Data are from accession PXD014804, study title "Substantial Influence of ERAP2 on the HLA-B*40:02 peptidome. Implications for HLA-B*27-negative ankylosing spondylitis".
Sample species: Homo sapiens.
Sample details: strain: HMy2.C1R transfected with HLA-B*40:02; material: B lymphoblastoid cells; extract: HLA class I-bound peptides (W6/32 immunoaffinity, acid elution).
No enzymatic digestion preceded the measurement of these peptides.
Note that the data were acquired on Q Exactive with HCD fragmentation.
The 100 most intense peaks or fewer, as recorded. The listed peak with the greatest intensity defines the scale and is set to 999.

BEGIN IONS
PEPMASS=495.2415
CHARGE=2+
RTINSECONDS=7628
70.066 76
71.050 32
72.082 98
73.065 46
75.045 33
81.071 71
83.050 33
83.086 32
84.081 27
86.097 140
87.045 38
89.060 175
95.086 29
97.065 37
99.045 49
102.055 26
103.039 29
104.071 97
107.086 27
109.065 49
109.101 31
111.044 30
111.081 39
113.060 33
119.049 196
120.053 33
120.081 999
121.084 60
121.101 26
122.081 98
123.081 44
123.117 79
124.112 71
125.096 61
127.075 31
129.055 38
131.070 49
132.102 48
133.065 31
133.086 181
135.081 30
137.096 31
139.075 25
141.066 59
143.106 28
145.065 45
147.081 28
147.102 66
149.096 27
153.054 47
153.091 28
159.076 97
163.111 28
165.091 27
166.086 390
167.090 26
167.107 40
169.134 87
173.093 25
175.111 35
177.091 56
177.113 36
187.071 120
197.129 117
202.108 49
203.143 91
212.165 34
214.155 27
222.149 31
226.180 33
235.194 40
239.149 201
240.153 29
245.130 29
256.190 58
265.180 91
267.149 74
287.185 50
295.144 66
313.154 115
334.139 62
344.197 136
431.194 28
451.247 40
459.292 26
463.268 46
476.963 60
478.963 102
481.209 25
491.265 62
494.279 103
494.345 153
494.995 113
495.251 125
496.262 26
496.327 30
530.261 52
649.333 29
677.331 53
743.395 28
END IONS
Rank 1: GEFPVFFF
Assignment confidence: 0.99
Modified residues: none; Chemical formula: C53H64N8O11; Calculated monoisotopic mass: 988.4695 Da; Share of listed intensity explained: 35%; Bonds covered: 6 of 7; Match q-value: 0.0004; Source protein: Histone-lysine N-methyltransferase NSD2 (NSD2, O96028); Position in protein: 916-923; Order taken from the database: G1-E2
Explained peaks:
70.066	Imm-P
72.082	Imm-V
102.055	Imm-E
120.081	Imm-F
121.084	Imm-F isotope
159.076	a2
166.086	y1
167.090	y1 isotope
187.071	b2
295.144	y2-H2O
313.154	y2
334.139	b3
344.197	FPV internal
431.194	b4
491.265	FPVF internal
530.261	b5
649.333	a6
677.331	b6